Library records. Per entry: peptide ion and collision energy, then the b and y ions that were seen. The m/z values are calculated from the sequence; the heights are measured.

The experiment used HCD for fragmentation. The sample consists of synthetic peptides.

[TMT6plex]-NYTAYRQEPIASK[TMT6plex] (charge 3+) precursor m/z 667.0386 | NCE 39
-----
1255.627 <2> b8
1001.583 <5> y7
998.526 <3> b6
873.524 <8> y6
842.425 <20> b5
828.451 <13> y12(2+)
812.420 <6> b12(2+)
768.904 <9> b11(2+)
746.920 <12> y11(2+)
744.482 <100> y5
733.385 <8> b10(2+)
696.396 <6> y10(2+)
679.361 <53> b4
676.843 <8> b9(2+)
660.877 <3> y9(2+)
647.429 <18> y4
628.317 <57> b8(2+)
608.324 <26> b3
579.346 <4> y8(2+)
563.796 <11> b7(2+)
534.345 <76> y3
507.276 <19> b2
501.295 <1> y7(2+)
499.766 <38> b6(2+)
463.308 <46> y2
376.276 <31> y1
372.744 <10> y5(2+)
344.213 <39> b1
-----

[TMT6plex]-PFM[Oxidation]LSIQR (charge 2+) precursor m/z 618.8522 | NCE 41
-----
821.443 <13> b5
734.411 <6> b4
621.327 <19> b3
616.378 <30> y5
503.294 <20> y4
474.291 <45> b2
416.262 <18> y3
327.223 <5> b1
303.178 <12> y2
175.119 <100> y1
-----

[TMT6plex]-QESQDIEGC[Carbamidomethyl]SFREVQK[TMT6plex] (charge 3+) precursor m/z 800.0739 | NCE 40
-----
1468.742 <6> y10
1339.699 <10> y9
1276.568 <5> b9
1116.537 <9> b8
1059.516 <20> b7
1020.997 <19> y15(2+)
1011.973 <7> b15(2+)
956.475 <15> y14(2+)
930.473 <20> b6
848.930 <8> y12(2+)
817.389 <100> b5
791.416 <40> y11(2+)
734.874 <5> y10(2+)
732.445 <22> y4
702.362 <13> b4
670.353 <28> y9(2+)
603.403 <23> y3
574.303 <20> b3
504.334 <37> y2
487.271 <30> b2
376.276 <71> y1
358.229 <36> b1
120.081 <14> F immonium
-----

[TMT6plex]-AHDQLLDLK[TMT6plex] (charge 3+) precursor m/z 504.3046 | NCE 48
-----
794.436 <1> b5
717.471 <7> y4
681.352 <16> b4
604.387 <28> y3
553.293 <100> b3
489.360 <48> y2
438.266 <47> b2
397.722 <2> b5(2+)
376.276 <52> y1
341.180 <54> b4(2+)
301.207 <62> b1
277.150 <75> b3(2+)
219.637 <90> b2(2+)
-----

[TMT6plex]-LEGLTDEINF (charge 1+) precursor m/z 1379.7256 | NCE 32
-----
1214.647 <29> b9
1100.604 <42> b8
987.520 <100> b7
858.477 <96> b6
743.450 <20> b5
642.402 <32> b4
529.318 <24> b3
472.297 <33> b2
343.254 <17> b1
280.129 <1> y2
-----

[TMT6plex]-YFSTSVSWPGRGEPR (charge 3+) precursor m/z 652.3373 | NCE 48
-----
1001.514 <1> b7
914.482 <2> b6
815.414 <13> b5
768.411 <2> y7
728.382 <11> b4
627.334 <16> b3
540.302 <22> b2
458.236 <7> y4
393.234 <43> b1
384.709 <3> y7(2+)
272.172 <100> y2
175.119 <70> y1
-----

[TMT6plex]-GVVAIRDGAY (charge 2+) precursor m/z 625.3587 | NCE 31
-----
1068.636 <2> b9
963.526 <13> y9
864.457 <41> y8
765.389 <27> y7
694.352 <10> y6
669.450 <63> b5
581.268 <10> y5
556.366 <96> b4
534.822 <51> b9(2+)
499.303 <17> b8(2+)
485.328 <48> b3
470.793 <100> b7(2+)
413.279 <43> b6(2+)
386.260 <46> b2
310.140 <1> y3
287.192 <26> b1
253.118 <11> y2
182.081 <34> y1
-----

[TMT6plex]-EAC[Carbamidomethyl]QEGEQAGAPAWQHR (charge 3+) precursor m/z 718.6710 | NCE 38
-----
1360.600 <1> b11
1307.624 <1> y12
1289.563 <3> b10
1250.603 <1> y11
1232.542 <2> b9
1161.504 <5> b8
1121.560 <7> y10
1033.446 <27> b7
993.501 <25> y9
922.464 <52> y8
904.403 <30> b6
865.443 <11> y7
847.382 <49> b5
794.406 <100> y6
718.339 <54> b4
697.353 <20> y5
626.316 <25> y4
590.281 <67> b3
461.736 <2> y8(2+)
440.236 <17> y3
433.225 <3> y7(2+)
430.250 <42> b2
397.706 <50> y6(2+)
359.213 <23> b1
349.180 <3> y5(2+)
313.662 <3> y4(2+)
312.178 <20> y2
175.119 <37> y1
-----

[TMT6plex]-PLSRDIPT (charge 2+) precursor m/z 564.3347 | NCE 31
-----
911.551 <13> b6
801.446 <5> y7
798.467 <12> b5
688.362 <4> y6
601.330 <1> y5
527.339 <4> b3
504.806 <14> b7(2+)
456.279 <21> b6(2+)
440.307 <9> b2
399.737 <100> b5(2+)
342.224 <7> b4(2+)
330.202 <3> y3
217.118 <59> y2
120.066 <2> y1
-----

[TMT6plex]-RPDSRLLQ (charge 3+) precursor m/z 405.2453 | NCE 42
-----
828.457 <15> y7
731.405 <5> y6
685.383 <16> b4
616.378 <27> y5
598.351 <10> b3
421.246 <10> b5(2+)
386.271 <12> b1
343.195 <18> b4(2+)
299.679 <100> b3(2+)
260.160 <8> y2
193.639 <19> b1(2+)
147.076 <44> y1
-----

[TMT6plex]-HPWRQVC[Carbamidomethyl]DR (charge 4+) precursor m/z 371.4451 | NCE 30
-----
677.304 <7> y5
558.772 <34> y8(2+)
549.245 <4> y4
510.246 <100> y7(2+)
450.177 <15> y3
417.206 <18> y6(2+)
403.735 <2> b4(2+)
372.850 <33> y8(3+)
367.229 <36> b1
312.178 <1> b5(3+)
290.146 <5> y2
184.118 <17> b1(2+)
175.119 <27> y1
-----